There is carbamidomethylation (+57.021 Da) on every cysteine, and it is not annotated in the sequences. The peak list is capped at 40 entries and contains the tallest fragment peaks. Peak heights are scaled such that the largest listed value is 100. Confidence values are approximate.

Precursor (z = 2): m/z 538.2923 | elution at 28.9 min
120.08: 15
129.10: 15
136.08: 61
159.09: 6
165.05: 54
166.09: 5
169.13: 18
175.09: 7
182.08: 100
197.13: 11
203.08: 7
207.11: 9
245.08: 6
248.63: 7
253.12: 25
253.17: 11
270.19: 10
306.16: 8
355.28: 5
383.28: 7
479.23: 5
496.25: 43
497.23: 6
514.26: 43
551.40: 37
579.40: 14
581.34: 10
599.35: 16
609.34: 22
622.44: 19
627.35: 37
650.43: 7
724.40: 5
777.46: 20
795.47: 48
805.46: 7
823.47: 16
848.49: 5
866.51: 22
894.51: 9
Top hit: EDLRIPVAY [very high]
Formula: C49H78N12O15
Matched intensity: 67%
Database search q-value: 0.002
Precursor neutral mass: 1074.570 Da
Residues the ladder does not order: E1-D2, L3-R4
Identified fragments: [(182.08, "y1"), (136.08, "imm. Y"), (795.47, "a7"), (496.25, "b4-H2O"), (514.26, "b4"), (627.35, "b5"), (253.12, "y2"), (866.51, "a8"), (609.34, "b5-H2O"), (169.13, "internal PV-CO"), (823.47, "b7"), (599.35, "a5"), (197.13, "internal PV"), (270.19, "internal LR"), (894.51, "b8"), (805.46, "b7-H2O"), (248.63, "b4-H2O 2+"), (383.28, "internal LRI"), (497.23, "b4-NH3"), (245.08, "b2"), (724.40, "b6")]

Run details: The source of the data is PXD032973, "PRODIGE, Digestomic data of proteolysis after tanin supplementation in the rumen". This sample is of Medicago x varia origin. Digestion protocol: none (no protease).